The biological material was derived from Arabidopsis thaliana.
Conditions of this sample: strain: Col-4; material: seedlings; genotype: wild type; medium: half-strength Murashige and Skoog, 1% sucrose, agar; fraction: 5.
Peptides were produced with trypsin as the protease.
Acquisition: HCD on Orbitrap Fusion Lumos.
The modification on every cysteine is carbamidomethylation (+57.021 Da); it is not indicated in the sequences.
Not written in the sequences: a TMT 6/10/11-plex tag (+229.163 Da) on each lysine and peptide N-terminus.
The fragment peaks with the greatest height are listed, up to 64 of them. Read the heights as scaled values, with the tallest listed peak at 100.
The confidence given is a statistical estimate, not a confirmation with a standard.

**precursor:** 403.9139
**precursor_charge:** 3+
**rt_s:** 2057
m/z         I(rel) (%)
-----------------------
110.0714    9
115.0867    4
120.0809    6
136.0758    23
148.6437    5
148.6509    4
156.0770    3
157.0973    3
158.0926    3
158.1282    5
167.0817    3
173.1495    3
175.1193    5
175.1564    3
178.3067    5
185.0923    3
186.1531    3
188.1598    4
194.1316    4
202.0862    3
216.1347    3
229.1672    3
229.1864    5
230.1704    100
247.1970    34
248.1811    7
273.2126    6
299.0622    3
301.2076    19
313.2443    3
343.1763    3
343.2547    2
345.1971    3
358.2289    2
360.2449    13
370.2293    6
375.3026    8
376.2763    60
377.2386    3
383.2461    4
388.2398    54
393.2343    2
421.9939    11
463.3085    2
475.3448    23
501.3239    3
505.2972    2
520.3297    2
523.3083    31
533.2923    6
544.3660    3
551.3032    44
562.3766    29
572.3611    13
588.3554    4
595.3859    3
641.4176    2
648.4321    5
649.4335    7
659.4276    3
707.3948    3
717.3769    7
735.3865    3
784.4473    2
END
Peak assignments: 376.2763 [y1]; 475.3448 [y2]; 562.3766 [y3]; 659.4276 [y4]; 301.2076 [b1]; 388.2398 [b2]; 551.3032 [b3]; 735.3865 [b5]; 544.3660 [y3-H2O]; 641.4176 [y4-H2O]; 370.2293 [b2-H2O]; 533.2923 [b3-H2O]; 717.3769 [b5-H2O]; 273.2126 [a1]; 360.2449 [a2]; 523.3083 [a3]; 707.3948 [a5]; 157.0973 [internal PS-CO]; 167.0817 [internal PS-H2O]; 185.0923 [internal PS]; 136.0758 [imm(Y)]; 230.1704 [cleaved tag]
Interpretation: ASYPSVK (very strong, 99%)
Formula: C50[13C]8H94N10[15N]2O15 | Monoisotopic mass: 1208.7171 Da | Precursor mass error: +2.3 ppm | Intensity explained: 68% | Backbone bonds with an ion: 6 of 6 | Precursor neutral mass: 1208.720 Da